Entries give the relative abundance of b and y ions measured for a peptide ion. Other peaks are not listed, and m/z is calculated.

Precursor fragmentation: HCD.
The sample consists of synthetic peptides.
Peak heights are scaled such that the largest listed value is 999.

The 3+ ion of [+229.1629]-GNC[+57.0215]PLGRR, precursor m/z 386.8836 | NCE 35
[175.119,999] <y1+>
[194.624,30] <y3++>
[287.192,190] <b1+>
[299.693,120] <y5++>
[379.708,60] <y6++>
[388.242,170] <y3+>
[401.235,729] <b2+>
[436.730,50] <y7++>
[501.326,50] <y4+>
[561.265,569] <b3+>
[598.378,100] <y5+>
[771.402,30] <b5+>

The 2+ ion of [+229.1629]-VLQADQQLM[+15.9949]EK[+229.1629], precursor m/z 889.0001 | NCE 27
[329.239,666] <b1+>
[376.276,666] <y1+>
[442.323,666] <b2+>
[570.381,333] <b3+>
[756.445,999] <b5+>
[1021.555,666] <y6+>

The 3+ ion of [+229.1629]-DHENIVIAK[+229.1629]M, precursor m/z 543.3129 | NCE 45
[241.632,250] <b2++>
[306.153,480] <b3++>
[345.197,260] <b1+>
[363.174,999] <b4++>
[419.716,60] <b5++>
[482.256,420] <b2+>
[507.316,140] <y2+>
[578.353,210] <y3+>
[611.299,150] <b3+>
[691.437,130] <y4+>
[725.342,170] <b4+>
[790.506,40] <y5+>
[838.426,20] <b5+>

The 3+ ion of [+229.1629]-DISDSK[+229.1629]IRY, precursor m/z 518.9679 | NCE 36
[182.081,59] <y1+>
[338.182,29] <y2+>
[345.197,235] <b1+>
[448.282,999] <y5++>
[458.281,176] <b2+>
[545.313,147] <b3+>
[549.311,59] <y7++>
[552.819,852] <b6++>
[605.853,441] <y8++>
[609.361,353] <b7++>
[660.340,940] <b4+>
[747.372,59] <b5+>
[1097.615,29] <y7+>

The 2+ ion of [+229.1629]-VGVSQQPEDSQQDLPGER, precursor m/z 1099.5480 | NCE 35
[175.119,170] <y1+>
[304.162,10] <y2+>
[329.239,240] <b1+>
[361.183,20] <y3+>
[386.260,250] <b2+>
[458.236,400] <y4+>
[485.328,290] <b3+>
[571.320,999] <y5+>
[572.361,170] <b4+>
[686.347,50] <y6+>
[700.419,240] <b5+>
[814.405,40] <y7+>
[828.478,519] <b6+>
[942.464,30] <y8+>
[1029.496,579] <y9+>
[1054.573,70] <b8+>
[1144.523,90] <y10+>
[1169.600,280] <b9+>
[1256.632,40] <b10+>
[1273.566,30] <y11+>
[1370.618,470] <y12+>
[1384.691,30] <b11+>
[1498.677,50] <y13+>
[1512.749,20] <b12+>
[1626.735,40] <y14+>
[1627.776,250] <b13+>
[1713.767,140] <y15+>
[1740.860,60] <b14+>
[1812.836,20] <y16+>
[1869.857,120] <y17+>

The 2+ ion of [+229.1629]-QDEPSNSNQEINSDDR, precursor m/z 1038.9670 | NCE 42
[175.119,609] <y1+>
[290.146,709] <y2+>
[358.229,330] <b1+>
[405.173,50] <y3+>
[473.256,999] <b2+>
[492.205,70] <y4+>
[602.298,420] <b3+>
[606.248,90] <y5+>
[699.351,30] <b4+>
[719.332,130] <y6+>
[786.383,70] <b5+>
[848.374,40] <y7+>
[900.426,80] <b6+>
[976.433,30] <y8+>
[987.458,30] <b7+>
[1090.476,20] <y9+>
[1101.501,50] <b8+>
[1177.508,40] <y10+>
[1229.560,10] <b9+>
[1358.602,20] <b10+>
[1475.636,60] <y13+>
[1604.678,10] <y14+>

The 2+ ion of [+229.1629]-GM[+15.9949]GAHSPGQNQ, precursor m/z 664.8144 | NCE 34
[147.076,90] <y1+>
[261.119,190] <y2+>
[350.176,60] <b5++>
[393.692,140] <b6++>
[434.227,40] <b2+>
[442.218,40] <b7++>
[470.729,70] <b8++>
[534.758,230] <b9++>
[543.252,999] <y5+>
[562.286,140] <b4+>
[591.780,250] <b10++>
[630.284,250] <y6+>
[699.345,509] <b5+>
[786.377,699] <b6+>
[1068.509,70] <b9+>

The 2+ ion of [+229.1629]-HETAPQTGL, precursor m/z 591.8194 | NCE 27
[132.102,60] <y1+>
[189.123,90] <y2+>
[290.171,270] <y3+>
[334.682,50] <b4++>
[367.229,30] <b1+>
[447.238,430] <b6++>
[496.272,30] <b2+>
[497.761,400] <b7++>
[515.282,400] <y5+>
[526.272,250] <b8++>
[586.320,50] <y6+>
[597.319,90] <b3+>
[668.357,999] <b4+>
[893.468,440] <b6+>
[994.516,30] <b7+>